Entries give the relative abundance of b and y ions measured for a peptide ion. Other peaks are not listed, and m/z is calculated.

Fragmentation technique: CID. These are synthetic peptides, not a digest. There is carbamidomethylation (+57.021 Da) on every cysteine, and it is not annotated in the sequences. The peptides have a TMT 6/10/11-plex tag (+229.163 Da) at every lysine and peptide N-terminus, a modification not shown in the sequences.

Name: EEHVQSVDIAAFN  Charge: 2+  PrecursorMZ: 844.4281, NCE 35
(704.867 10000) b11++
(669.349 7100) b10++
(577.288 3401) b8++
(633.830 3201) b9++
(778.401 2300) b12++
(1038.542 800) b7
(1266.653 800) b9
(724.383 600) b4
(1153.569 600) b8
(625.314 400) b3
(519.775 300) b7++
(852.441 300) b5
(939.473 200) b6
(1337.690 200) b10
(1408.727 200) b11
(280.129 100) y2
(422.203 100) y4
(470.240 100) b6++
(535.287 100) y5
(650.314 100) y6
(964.473 100) y9

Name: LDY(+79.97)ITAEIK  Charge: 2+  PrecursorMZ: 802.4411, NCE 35
(458.281 10000) b2
(1115.522 8901) b7
(489.360 8398) y2
(376.276 7798) y1
(1146.601 7202) y7
(1228.606 5200) b8
(618.402 4500) y3
(790.487 3899) y5
(1261.628 3899) y8
(689.440 3401) y4
(701.311 3401) b3
(343.254 2400) b1
(814.395 2400) b4
(903.571 2300) y6
(986.480 2300) b6
(915.443 1700) b5

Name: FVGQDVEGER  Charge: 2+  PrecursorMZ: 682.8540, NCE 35
(776.414 10000) b5
(589.294 8901) y5
(1004.525 4299) b7
(889.401 2800) y8
(988.469 2800) y9
(361.183 2700) y3
(1190.589 2600) b9
(377.239 2300) b1
(476.307 1899) b2
(875.482 1801) b6
(661.387 1600) b4
(1061.547 600) b8
(533.328 400) b3
(704.321 400) y6
(490.226 300) y4
(832.380 200) y7

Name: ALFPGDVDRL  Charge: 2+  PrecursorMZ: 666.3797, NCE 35
(830.461 10000) b6
(502.298 9199) y4
(561.360 6699) b3
(771.400 4500) y7
(1044.556 4199) b8
(414.291 3601) b2
(288.203 3101) y2
(600.832 2800) b9++
(918.468 2400) y8
(301.207 2000) b1
(1031.552 1801) y9
(386.203 800) y7++
(929.529 800) b7
(715.434 300) b5
(617.325 200) y5
(674.347 200) y6
(403.230 100) y3